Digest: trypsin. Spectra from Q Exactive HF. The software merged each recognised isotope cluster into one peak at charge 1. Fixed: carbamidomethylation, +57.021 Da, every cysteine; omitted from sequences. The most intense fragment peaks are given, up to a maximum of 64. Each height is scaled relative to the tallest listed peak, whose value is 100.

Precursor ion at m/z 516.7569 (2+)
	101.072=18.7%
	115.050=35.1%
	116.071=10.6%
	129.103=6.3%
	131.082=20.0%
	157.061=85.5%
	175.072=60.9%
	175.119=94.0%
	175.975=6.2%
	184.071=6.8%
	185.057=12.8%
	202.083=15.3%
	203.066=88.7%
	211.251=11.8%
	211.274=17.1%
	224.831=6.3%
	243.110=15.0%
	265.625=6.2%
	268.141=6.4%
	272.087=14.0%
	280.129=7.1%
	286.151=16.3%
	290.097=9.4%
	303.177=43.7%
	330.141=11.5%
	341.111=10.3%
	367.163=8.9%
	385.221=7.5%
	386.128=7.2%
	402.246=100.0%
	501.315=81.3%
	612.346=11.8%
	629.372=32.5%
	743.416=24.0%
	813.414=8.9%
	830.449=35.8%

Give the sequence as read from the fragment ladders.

Precursor neutral mass is 1031.499 Da (m/z 516.7569, charge state 2+).

y series, read from the C-terminus, starting from water plus a proton (19.018):
y1 175.119: +156.101 = R
y2 303.177: +128.058 = Q
y3 402.246: +99.069 = V
y4 501.315: +99.069 = V
y5 629.372: +128.057 = Q
y6 743.416: +114.044 = N
y7 830.449: +87.033 = S
Last y ion to MH+: 202.06 = possibly D + S (order not shown)

Beginning at a proton (1.007), read the b ions from the N-terminus:
b2 203.066: +202.059 = possibly A + M, or D + S (order not shown)
b3 290.097: +87.031 = S

Result: [gap 202.059]SNQVVQR, incomplete where a mass is shown.

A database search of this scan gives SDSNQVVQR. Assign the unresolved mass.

202.059: SD, 202.059 by calculation
Its calculated mass is 1031.500 Da, and the precursor gives 1031.499.

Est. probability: 99%
Fragment annotation: 101.07: imm(Q), 175.07: a2, 175.12: y1, 184.07: internal SN-18, 185.06: b2-18, 202.08: internal SN, 203.07: b2, 243.11: internal NQ, 272.09: b3-18, 286.15: y2-17, 290.10: b3, 303.18: y2, 330.14: internal SNQ, 385.22: y3-17, 386.13: b4-18, 402.25: y3, 501.32: y4, 612.35: y5-17, 629.37: y5, 743.42: y6, 813.41: y7-17, 830.45: y7